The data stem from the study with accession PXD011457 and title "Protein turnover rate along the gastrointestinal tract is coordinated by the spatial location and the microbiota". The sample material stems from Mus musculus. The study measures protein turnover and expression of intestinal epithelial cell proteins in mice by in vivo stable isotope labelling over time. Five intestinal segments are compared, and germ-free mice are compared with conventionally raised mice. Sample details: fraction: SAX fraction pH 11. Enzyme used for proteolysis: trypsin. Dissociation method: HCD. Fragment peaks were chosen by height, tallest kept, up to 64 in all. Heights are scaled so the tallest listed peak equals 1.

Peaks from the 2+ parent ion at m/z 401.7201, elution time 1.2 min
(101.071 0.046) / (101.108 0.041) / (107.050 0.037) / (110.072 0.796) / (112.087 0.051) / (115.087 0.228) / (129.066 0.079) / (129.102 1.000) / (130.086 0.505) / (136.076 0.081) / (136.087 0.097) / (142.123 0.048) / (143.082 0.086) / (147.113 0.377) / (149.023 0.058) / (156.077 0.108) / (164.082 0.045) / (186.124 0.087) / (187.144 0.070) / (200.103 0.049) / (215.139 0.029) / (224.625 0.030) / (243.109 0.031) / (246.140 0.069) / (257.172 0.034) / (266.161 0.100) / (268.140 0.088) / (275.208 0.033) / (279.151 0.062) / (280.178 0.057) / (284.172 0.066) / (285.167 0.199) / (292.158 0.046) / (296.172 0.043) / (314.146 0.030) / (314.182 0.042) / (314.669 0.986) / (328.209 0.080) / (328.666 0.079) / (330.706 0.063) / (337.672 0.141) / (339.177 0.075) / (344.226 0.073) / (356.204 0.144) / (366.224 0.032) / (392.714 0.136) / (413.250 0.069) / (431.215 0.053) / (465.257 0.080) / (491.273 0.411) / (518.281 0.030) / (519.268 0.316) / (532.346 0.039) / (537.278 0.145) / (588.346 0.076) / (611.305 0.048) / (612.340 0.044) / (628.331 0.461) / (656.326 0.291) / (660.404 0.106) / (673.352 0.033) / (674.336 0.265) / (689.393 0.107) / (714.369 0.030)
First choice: AGRAYHK
Probability: 99%
Competing matches: none close
Mods: none
Calculated monoisotopic mass: 801.4246 Da
Precursor error: +1.3 ppm
Share of listed intensity explained: 59%
Cleavages seen: 5 of 6
From protein: Large ribosomal subunit protein uL2 (Rpl8, P62918)
Order not fixed by the main ion series: A1-G2
Ions assigned:
  101.071 a2
  101.108 Imm-K
  110.072 Imm-H
  112.087 Imm-R-NH3
  129.066 b2
  129.102 y1-H2O
  130.086 y1-NH3
  136.076 Imm-Y
  147.113 y1
  257.172 a3
  266.161 y2-H2O
  268.140 b3-NH3
  284.172 y2
  285.167 b3
  328.209 a4
  328.666 b6++
  339.177 b4-NH3
  356.204 b4
  392.714 prec-H2O++
  491.273 a5
  519.268 b5
  628.331 a6
  656.326 b6
  714.369 y6-NH3